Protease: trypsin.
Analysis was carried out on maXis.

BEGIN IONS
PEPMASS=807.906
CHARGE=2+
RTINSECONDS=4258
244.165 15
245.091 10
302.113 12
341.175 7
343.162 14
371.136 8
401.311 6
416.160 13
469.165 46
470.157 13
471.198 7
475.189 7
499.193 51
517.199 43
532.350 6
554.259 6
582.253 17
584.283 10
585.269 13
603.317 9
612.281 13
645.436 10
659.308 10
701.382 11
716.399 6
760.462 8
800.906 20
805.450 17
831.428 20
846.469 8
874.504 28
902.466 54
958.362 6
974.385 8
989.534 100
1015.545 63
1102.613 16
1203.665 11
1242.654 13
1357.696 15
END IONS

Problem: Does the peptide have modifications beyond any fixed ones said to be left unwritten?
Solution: No, nothing to report.

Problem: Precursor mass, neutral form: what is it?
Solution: The expression (m/z − 1.00728) × 2 evaluates to 1613.797 Da.

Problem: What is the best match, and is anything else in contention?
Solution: EQNDLLADLMDIPK
Reliability: secure

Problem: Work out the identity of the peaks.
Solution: 244.17 = y_2; 603.32 = y_5; 716.40 = y_6; 831.43 = y_7; 902.47 = y_8; 1015.55 = y_9; 1357.70 = y_12; 469.17 = b_4-H2O; 582.25 = b_5-H2O; 343.16 = NDL internal; 475.19 = DLMD internal

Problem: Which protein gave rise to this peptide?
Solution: Uncharacterized protein (AN1_LOCUS17330, A0A654FM18), residues 417 to 430; it is shared, with other genes numbering 3.

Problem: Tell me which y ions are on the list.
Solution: y2, y5, y6, y7, y8, y9 and y12.

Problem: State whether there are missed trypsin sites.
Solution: None.